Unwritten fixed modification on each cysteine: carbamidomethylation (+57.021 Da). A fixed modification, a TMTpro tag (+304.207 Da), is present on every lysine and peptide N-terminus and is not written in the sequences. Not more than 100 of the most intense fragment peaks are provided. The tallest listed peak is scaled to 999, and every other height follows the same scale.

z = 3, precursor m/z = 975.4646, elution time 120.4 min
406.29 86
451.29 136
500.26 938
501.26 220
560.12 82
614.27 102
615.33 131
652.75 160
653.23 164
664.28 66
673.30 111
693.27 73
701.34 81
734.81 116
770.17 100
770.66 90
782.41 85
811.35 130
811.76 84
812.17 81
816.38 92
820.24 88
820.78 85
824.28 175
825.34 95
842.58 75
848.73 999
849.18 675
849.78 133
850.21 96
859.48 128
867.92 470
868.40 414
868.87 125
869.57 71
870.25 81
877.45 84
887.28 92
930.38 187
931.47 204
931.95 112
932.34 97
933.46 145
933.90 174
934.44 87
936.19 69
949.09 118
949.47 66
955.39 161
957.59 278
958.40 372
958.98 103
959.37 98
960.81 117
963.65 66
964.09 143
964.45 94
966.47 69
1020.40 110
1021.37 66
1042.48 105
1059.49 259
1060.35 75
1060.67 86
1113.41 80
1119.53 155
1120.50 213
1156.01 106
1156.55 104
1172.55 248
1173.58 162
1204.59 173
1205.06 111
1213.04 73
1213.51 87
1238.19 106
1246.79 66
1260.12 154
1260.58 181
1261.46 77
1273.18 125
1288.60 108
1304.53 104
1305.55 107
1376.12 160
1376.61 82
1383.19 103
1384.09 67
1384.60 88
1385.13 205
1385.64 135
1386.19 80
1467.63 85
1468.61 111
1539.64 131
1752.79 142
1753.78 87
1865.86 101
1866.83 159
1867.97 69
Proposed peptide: DDECPVVNAYATLIENDSNPEVR
Match confidence: 99%
Mods: only the fixed ones
Chemical formula: C117[13C]7H195N31[15N]2O46S
Calculated mass: 2923.3830 Da
Intensity explained: 32%
Bond coverage: 15 of 22
Protein: Condensin complex subunit 3 (NCAPG, Q9BPX3)
Position in protein: 174-196
Protein's organism: Homo sapiens
Measured neutral mass: 2923.372 Da
Residues whose order the peaks leave open: D1-E3, P5-V6, N8-A9, T12-L13, P20-V22
Peak assignments: y4 = 500.26; b13-18^2 = 867.92; y9 = 1059.49; y10 = 1172.55; y4 iso1 = 501.26; y8 = 930.38; b4 = 824.28; y10 iso1 = 1173.58; b22^2 = 1376.12; b7 = 1119.53; b14^2 = 933.46; b13 = 1752.79; y14^2 or b12-18^2 = 811.35; b6 = 1020.40; b18^2 = 1156.01; b9 = 1304.53; y5 = 614.27; b14 = 1865.86; b11^2 = 770.17; b4 iso1 = 825.34; y7 = 816.38; b13 iso1 = 1753.78; b19^2 = 1213.51; b10 = 1467.63; y6 = 701.34; y9 iso1 = 1060.35; b3 = 664.28; b6 iso1 = 1021.37

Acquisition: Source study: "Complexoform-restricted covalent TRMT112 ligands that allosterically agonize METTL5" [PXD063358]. Species sampled: Homo sapiens. The sample: strain: Ramos; material: cells; extract: streptavidin enrichment of probe-labelled proteins (protein-directed ABPP); method: TMT multiplex, MS3, Orbitrap; multiplexed conditions: DMSO or competitors FWG-1A, FWG-1B, FWG-2A, FWG-2B (50 µM, 3 h) followed by alkyne probes FWG-3A, FWG-3B, FWG-4A, FWG-4B (10 µM, 1 h); fraction: 04. Proteins were digested with trypsin. Fragmentation type: CID. Fragments were measured at unit resolution, so match them within 0.5 m/z.